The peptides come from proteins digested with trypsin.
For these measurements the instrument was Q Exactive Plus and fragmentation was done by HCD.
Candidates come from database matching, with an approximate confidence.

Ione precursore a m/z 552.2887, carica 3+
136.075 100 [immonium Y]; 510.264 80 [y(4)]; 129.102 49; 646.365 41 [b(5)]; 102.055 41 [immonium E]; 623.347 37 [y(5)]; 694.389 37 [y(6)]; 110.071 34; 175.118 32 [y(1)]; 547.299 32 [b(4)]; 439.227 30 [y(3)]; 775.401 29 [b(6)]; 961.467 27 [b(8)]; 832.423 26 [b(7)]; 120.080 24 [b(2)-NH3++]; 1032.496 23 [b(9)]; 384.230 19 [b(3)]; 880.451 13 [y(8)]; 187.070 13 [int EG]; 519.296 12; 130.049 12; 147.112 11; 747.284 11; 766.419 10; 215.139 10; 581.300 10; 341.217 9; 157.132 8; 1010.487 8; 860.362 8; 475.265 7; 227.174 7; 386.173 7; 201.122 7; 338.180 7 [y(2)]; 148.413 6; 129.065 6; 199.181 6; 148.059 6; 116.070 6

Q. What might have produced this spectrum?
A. RVQYVEGEALATYR (secure)